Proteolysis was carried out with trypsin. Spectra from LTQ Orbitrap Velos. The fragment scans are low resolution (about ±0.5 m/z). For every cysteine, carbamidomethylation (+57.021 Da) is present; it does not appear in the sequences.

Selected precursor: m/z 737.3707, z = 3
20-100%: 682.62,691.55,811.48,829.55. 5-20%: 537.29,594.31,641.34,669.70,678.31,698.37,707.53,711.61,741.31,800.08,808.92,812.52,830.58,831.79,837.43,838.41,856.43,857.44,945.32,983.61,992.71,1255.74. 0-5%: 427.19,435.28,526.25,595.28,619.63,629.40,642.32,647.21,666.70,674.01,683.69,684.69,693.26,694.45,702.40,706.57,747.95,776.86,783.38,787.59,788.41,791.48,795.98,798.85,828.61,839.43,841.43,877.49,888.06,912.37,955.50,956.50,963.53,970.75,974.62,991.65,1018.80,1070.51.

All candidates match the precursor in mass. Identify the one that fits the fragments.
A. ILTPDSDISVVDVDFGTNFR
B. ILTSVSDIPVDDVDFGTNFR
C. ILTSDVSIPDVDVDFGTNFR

ILTSDVSIPDVDVDFGTNFR, option C.

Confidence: almost certain, 99%
Matched peaks:
537.29  y4
594.31  y5
741.31  y6
856.43  y7
955.50  y8
1070.51  y9
691.55  y12^2
747.95  y13^2
791.48  y14^2
992.71  y18^2
629.40  b6
829.55  b8
1255.74  b12
808.92  b15^2
837.43  b16^2
838.41  y7-H2O
682.62  y12-H2O^2
983.61  y18-H2O^2
698.37  b7-H2O
811.48  b8-H2O
595.28  y5 iso1
812.52  b8-H2O iso1
830.58  b8 iso1
857.44  y7 iso1